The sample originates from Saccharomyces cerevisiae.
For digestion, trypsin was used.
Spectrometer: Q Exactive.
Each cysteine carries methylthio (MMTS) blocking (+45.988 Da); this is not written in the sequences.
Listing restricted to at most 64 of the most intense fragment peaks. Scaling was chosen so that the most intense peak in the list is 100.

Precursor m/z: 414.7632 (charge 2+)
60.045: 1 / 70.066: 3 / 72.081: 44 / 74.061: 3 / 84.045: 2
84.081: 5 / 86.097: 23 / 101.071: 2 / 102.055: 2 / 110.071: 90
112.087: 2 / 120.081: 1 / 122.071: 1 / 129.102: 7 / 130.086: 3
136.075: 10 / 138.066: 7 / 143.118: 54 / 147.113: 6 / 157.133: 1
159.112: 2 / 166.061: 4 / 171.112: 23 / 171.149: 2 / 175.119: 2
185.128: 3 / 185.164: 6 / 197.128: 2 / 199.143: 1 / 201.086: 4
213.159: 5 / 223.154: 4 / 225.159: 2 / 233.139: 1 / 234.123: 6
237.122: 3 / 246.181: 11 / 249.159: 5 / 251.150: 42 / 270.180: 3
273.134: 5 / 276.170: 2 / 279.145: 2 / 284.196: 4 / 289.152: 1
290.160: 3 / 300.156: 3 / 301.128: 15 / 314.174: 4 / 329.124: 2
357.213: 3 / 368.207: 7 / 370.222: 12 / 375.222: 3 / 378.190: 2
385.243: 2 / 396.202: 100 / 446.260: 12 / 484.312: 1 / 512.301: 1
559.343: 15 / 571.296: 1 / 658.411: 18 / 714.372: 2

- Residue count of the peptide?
  Its length is 8 residues.

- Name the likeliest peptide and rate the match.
  AVVLAEVK [almost certain]

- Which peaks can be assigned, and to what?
    143.118 a2
  72.081 imm. V
  171.112 b2
  86.097 imm. L/I
  658.411 y6
  559.343 y5
  446.260 y4
  246.181 y2
  129.102 y1-18
  147.113 y1
  84.081 imm. K-17
  284.196 int(VLA)
  270.180 b3
  300.156 int(AEV)
  375.222 y3
  130.086 y1-17
  357.213 y3-18
  84.045 imm. E-18
  102.055 imm. E

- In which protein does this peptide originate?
  Multifunctional tryptophan biosynthesis protein (TRP3, P00937), residues 268 to 275.

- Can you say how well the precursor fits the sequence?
  The deviation from the calculated m/z of 414.7631 is +0.2 ppm.

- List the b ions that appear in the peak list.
  b2 and b3.